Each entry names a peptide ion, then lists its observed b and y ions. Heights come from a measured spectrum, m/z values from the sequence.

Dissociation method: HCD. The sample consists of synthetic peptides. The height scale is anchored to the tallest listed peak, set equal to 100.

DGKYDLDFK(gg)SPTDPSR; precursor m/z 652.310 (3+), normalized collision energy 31
• 175.119 (3) y(1)
• 301.151 (6) b(3)
• 336.669 (35) y(6) 2+
• 359.204 (85) y(3)
• 380.185 (9) y(7) 2+
• 464.214 (11) b(4)
• 474.231 (8) y(4)
• 501.254 (5) y(8) 2+
• 574.788 (10) y(9) 2+
• 575.278 (17) y(5)
• 579.241 (12) b(5)
• 598.783 (6) b(9) 2+
• 642.299 (4) b(10) 2+
• 672.331 (100) y(6)
• 692.325 (15) b(6)
• 741.349 (6) b(12) 2+
• 746.357 (2) y(12) 2+
• 759.363 (87) y(7)
• 798.862 (2) b(13) 2+
• 807.352 (26) b(7)
• 827.889 (3) y(13) 2+
• 954.420 (20) b(8)
• 1001.501 (7) y(8)
• 1196.558 (4) b(9)
• 1283.590 (4) b(10)

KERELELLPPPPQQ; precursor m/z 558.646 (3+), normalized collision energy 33
• 147.076 (57) y(1)
• 275.135 (3) y(2)
• 372.188 (10) y(3)
• 393.211 (3) b(6) 2+
• 449.753 (16) b(7) 2+
• 469.241 (11) y(4)
• 506.295 (100) b(8) 2+
• 554.822 (45) b(9) 2+
• 566.293 (4) y(5)
• 603.348 (32) b(10) 2+
• 651.874 (17) b(11) 2+
• 663.346 (8) y(6)
• 700.401 (4) b(12) 2+
• 764.430 (4) b(13) 2+
• 785.415 (3) b(6)
• 898.499 (5) b(7)
• 1011.583 (13) b(8)
• 1108.636 (4) b(9)

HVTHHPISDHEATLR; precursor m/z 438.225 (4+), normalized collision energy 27
• 175.119 (10) y(1)
• 237.135 (14) b(2)
• 288.203 (3) y(2)
• 306.654 (48) b(5) 2+
• 338.182 (3) b(3)
• 363.698 (14) y(6) 2+
• 380.200 (52) y(10) 3+
• 387.856 (28) b(10) 3+
• 389.251 (17) y(3)
• 425.886 (34) y(11) 3+
• 430.871 (31) b(11) 3+
• 454.550 (7) b(12) 3+
• 460.288 (45) y(4)
• 464.728 (24) y(8) 2+
• 475.241 (45) b(4)
• 505.255 (14) y(13) 3+
• 512.752 (28) b(9) 2+
• 521.270 (14) y(9) 2+
• 538.278 (14) y(14) 3+
• 569.796 (100) y(10) 2+
• 581.281 (10) b(10) 2+
• 589.330 (24) y(5)
• 612.300 (10) b(5)
• 638.326 (3) y(11) 2+
• 928.448 (7) y(8)

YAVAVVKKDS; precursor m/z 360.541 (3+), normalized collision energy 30
• 106.050 (6) y(1)
• 221.077 (6) y(2)
• 235.108 (33) b(2)
• 288.671 (17) y(5) 2+
• 334.176 (17) b(3)
• 338.205 (39) y(6) 2+
• 349.172 (67) y(3)
• 373.724 (100) y(7) 2+
• 405.213 (11) b(4)
• 423.258 (39) y(8) 2+
• 458.777 (33) y(9) 2+
• 477.267 (72) y(4)
• 576.335 (72) y(5)
• 675.404 (39) y(6)
• 746.441 (72) y(7)

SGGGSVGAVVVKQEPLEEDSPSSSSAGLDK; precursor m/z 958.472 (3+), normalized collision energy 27
• 145.061 (4) b(2)
• 147.113 (5) y(1)
• 202.082 (6) b(3)
• 259.104 (18) b(4)
• 262.140 (13) y(2)
• 346.136 (23) b(5)
• 375.224 (4) y(3)
• 432.245 (19) y(4)
• 445.204 (26) b(6)
• 474.735 (26) y(10) 2+
• 502.226 (4) b(7)
• 503.282 (9) y(5)
• 518.251 (4) y(11) 2+
• 563.814 (1) b(13) 2+
• 573.263 (22) b(8)
• 590.314 (12) y(6)
• 628.336 (10) b(14) 2+
• 672.331 (30) b(9)
• 676.862 (6) b(15) 2+
• 677.346 (16) y(7)
• 704.807 (3) y(14) 2+
• 733.404 (6) b(16) 2+
• 764.378 (12) y(8)
• 771.400 (21) b(10)
• 797.925 (13) b(17) 2+
• 809.876 (61) y(16) 2+
• 851.411 (13) y(9)
• 862.447 (9) b(18) 2+
• 870.468 (14) b(11)
• 874.397 (4) y(17) 2+
• 919.960 (10) b(19) 2+
• 938.426 (3) y(18) 2+
• 948.463 (100) y(10)
• 963.476 (10) b(20) 2+
• 998.563 (3) b(12)
• 1002.474 (38) y(19) 2+
• 1035.495 (51) y(11)
• 1052.008 (31) y(20) 2+
• 1101.542 (49) y(21) 2+
• 1126.621 (6) b(13)
• 1142.551 (6) b(24) 2+
• 1150.522 (35) y(12)
• 1151.076 (38) y(22) 2+
• 1186.595 (18) y(23) 2+
• 1215.106 (96) y(24) 2+
• 1221.585 (1) b(26) 2+
• 1255.664 (39) b(14)
• 1264.640 (22) y(25) 2+
• 1279.565 (30) y(13)
• 1308.156 (5) y(26) 2+
• 1336.667 (3) y(27) 2+
• 1408.607 (19) y(14)
• 1465.801 (3) b(16)
• 1521.692 (3) y(15)
• 1594.844 (1) b(17)
• 1618.744 (25) y(16)
• 1747.787 (4) y(17)
• 1875.845 (3) y(18)

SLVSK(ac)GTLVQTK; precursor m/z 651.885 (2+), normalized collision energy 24
• 147.113 (7) y(1)
• 201.123 (55) b(2)
• 248.160 (20) y(2)
• 300.192 (25) b(3)
• 358.203 (2) b(7) 2+
• 376.219 (17) y(3)
• 387.224 (6) b(4)
• 458.777 (7) y(8) 2+
• 475.287 (14) y(4)
• 502.293 (35) y(9) 2+
• 551.827 (80) y(10) 2+
• 557.329 (9) b(5)
• 588.372 (7) y(5)
• 689.419 (9) y(6)
• 715.398 (2) b(7)
• 746.441 (75) y(7)
• 828.483 (4) b(8)
• 916.546 (19) y(8)
• 927.551 (8) b(9)
• 1003.578 (100) y(9)
• 1055.609 (4) b(10)
• 1102.647 (28) y(10)

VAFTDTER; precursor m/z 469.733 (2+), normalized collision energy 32
• 171.113 (30) b(2)
• 175.119 (17) y(1)
• 304.162 (2) y(2)
• 318.181 (2) b(3)
• 384.680 (3) y(6) 2+
• 405.209 (30) y(3)
• 520.236 (32) y(4)
• 621.284 (64) y(5)
• 768.352 (100) y(6)
• 839.389 (56) y(7)

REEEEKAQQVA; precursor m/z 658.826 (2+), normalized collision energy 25
• 564.768 (25) b(9) 2+
• 614.302 (100) b(10) 2+
• 673.279 (17) b(5)
• 801.374 (17) b(6)
• 872.411 (8) b(7)
• 1000.469 (17) b(8)

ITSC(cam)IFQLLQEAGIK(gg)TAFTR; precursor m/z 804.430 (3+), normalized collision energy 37
• 175.119 (25) y(1)
• 215.139 (43) b(2)
• 276.167 (11) y(2)
• 419.233 (11) y(6) 2+
• 423.235 (14) y(3)
• 462.202 (12) b(4)
• 494.272 (20) y(4)
• 575.286 (10) b(5)
• 595.320 (71) y(5)
• 722.354 (7) b(6)
• 837.458 (73) y(6)
• 850.413 (14) b(7)
• 950.542 (12) y(7)
• 963.497 (10) b(8)
• 1007.563 (100) y(8)
• 1078.600 (86) y(9)
• 1207.643 (72) y(10)
• 1335.702 (73) y(11)
• 1448.786 (42) y(12)
• 1561.870 (26) y(13)